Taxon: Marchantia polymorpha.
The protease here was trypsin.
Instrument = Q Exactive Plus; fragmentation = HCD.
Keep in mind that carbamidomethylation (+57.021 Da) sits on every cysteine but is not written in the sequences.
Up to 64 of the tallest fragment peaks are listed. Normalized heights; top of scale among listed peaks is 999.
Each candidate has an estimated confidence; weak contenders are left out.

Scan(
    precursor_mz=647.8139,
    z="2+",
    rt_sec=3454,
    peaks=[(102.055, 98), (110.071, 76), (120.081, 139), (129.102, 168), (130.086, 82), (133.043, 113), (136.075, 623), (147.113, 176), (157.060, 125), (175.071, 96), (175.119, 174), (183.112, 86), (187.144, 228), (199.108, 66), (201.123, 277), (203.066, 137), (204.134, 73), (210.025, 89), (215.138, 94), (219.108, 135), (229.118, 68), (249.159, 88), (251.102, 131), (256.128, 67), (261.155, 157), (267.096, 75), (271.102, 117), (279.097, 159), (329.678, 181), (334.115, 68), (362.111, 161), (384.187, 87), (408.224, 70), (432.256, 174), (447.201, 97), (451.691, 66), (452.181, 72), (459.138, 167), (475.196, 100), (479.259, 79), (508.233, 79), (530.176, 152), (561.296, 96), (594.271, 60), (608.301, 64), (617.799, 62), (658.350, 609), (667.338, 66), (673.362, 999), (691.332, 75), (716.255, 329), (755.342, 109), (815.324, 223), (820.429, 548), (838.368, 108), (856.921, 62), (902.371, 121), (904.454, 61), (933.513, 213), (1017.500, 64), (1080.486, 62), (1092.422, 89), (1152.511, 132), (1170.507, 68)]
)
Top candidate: SGGCLFPVNSTR
Match probability: 90%
Elemental formula: C54H87N17O18S; Bonds covered: 4 of 11
Annotation:
175.119	y1 +R
673.362	y6
820.429	y7 +F
933.513	y8 +L
362.111	b4
475.196	b5 +L
334.115	a4
447.201	a5
120.081	F immonium
133.043	C(cam) immonium